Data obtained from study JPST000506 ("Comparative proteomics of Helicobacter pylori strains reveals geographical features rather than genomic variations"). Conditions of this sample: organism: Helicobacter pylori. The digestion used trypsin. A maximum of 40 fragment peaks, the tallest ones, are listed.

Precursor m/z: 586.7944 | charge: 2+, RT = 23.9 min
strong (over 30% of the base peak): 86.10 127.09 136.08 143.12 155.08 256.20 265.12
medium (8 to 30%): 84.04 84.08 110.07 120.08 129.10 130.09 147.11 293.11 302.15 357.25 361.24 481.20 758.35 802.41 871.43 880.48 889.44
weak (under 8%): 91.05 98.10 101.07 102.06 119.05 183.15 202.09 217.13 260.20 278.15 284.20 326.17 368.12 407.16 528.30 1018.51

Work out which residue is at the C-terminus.
Lysine (K).

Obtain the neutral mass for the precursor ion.
Multiplying (m/z − 1.00728) by 2 gives a neutral mass of 1171.574 Da.

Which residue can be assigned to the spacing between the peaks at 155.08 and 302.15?
The step is 147.07; phenylalanine (F) has residue mass 147.07 and matches it.

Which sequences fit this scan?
{"GPFIDDHLMK": 0.99}

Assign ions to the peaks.
84.08,immonium K-NH3
86.10,immonium L/I
110.07,immonium H
120.08,immonium F
127.09,a2+
129.10,y1-H2O+
130.09,y1-NH3+
147.11,y1+
155.08,b2+
278.15,y2+
302.15,b3+
368.12,internal-DDH
481.20,internal-IDDH
528.30,y4+
758.35,y6+
871.43,y7+
1018.51,y8+